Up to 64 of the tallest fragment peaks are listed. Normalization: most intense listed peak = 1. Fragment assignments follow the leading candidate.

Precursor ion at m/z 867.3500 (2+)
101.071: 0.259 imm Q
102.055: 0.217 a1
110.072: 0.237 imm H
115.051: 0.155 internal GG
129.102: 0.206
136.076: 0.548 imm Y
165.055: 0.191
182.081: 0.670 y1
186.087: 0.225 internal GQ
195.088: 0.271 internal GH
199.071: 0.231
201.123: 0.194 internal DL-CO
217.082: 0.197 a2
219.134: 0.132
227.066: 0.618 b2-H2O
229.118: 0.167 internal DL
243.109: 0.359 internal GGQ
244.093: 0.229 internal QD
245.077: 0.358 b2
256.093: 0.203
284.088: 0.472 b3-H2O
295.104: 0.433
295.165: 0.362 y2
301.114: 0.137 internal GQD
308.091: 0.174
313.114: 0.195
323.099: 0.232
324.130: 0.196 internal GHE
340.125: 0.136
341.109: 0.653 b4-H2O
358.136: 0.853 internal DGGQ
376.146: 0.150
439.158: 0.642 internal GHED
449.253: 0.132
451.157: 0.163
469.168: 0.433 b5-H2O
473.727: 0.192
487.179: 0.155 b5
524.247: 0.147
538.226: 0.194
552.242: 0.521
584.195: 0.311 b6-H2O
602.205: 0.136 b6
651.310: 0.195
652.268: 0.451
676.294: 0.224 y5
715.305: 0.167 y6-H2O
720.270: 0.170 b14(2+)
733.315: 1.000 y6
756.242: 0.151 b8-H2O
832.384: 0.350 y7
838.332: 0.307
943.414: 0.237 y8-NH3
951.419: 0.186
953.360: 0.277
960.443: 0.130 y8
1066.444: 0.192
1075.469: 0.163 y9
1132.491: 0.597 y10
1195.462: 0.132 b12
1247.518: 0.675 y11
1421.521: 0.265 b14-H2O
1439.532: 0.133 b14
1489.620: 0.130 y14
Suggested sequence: EDGGQDGDQVGHEDLY (confidence 99%)
Elemental formula: C70H100N20O32; Measured neutral mass: 1732.685 Da

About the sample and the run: Sample from Mus musculus. Sample conditions: material: brain; strain: C57BL/KS; genotype: Lepr db/+; health: lean control; time: age 15 weeks. Was there a digestion step? No, the peptides were measured without protease treatment. MS2 fragmentation method: HCD.